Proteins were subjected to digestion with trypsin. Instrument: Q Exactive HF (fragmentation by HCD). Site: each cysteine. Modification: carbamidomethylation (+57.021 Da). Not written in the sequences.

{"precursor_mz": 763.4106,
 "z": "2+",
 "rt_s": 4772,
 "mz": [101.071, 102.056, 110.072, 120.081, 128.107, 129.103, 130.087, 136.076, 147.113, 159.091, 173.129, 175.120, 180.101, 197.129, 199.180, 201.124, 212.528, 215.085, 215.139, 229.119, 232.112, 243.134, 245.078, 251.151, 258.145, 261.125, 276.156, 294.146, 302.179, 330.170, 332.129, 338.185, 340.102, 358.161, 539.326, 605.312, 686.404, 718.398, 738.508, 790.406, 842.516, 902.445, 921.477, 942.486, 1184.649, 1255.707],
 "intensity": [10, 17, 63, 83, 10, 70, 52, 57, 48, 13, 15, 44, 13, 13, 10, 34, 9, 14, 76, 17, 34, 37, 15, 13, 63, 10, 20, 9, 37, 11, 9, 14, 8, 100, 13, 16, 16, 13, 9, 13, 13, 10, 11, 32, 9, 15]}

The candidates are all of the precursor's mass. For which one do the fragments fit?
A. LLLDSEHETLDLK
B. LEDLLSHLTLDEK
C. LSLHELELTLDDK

B. Totals of matched b and y ions: 2 for A, 7 for B and 2 for C.

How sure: 0.99
Ion assignments:
ion	m/z
imm. E	102.056
imm. H	110.072
y1-H2O	129.103
y1-NH3	130.087
y1	147.113
LS-CO internal	173.129
LS internal	201.124
a2	215.139
DL internal	229.119
b2	243.134
ED internal	245.078
HL internal	251.151
y2-H2O	258.145
y2	276.156
a3	330.170
LSH internal	338.185
b3	358.161
y5	605.312
y6	718.398
b7-H2O	790.406
y8	942.486